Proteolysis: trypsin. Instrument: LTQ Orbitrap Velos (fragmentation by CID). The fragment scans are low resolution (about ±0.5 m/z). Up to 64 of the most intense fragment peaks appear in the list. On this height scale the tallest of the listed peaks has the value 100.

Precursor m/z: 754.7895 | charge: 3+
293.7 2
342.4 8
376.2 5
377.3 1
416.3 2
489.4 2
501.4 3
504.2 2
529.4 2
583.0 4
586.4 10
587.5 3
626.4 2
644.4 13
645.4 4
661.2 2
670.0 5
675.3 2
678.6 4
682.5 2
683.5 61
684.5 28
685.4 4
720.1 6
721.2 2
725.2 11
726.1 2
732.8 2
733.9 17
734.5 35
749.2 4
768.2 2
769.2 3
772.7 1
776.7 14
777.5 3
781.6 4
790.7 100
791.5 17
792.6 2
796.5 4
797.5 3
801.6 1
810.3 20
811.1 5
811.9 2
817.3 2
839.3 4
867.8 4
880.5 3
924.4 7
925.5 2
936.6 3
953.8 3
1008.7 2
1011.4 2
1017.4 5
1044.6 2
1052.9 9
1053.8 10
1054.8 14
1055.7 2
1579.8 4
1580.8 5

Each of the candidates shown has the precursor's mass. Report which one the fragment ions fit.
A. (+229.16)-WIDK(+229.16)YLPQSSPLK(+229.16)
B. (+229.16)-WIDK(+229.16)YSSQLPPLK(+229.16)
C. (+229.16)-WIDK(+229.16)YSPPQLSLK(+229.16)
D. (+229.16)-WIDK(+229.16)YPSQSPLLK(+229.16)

Candidate B.

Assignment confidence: very strong, 99%
Ions assigned: 342.4 (y4++) | 376.2 (y1+) | 377.3 (y1+ M+1) | 489.4 (y2+) | 529.4 (b2+) | 583.0 (b5++) | 586.4 (y3+) | 587.5 (y3+ M+1) | 644.4 (b3+) | 645.4 (b3+ M+1) | 670.0 (b7++) | 683.5 (y4+) | 684.5 (y4+ M+1) | 725.2 (b8-H2O++) | 733.9 (b8++) | 781.6 (b9-H2O++) | 790.7 (b9++) | 796.5 (y5+) | 810.3 (y10++) | 1579.8 (b9+)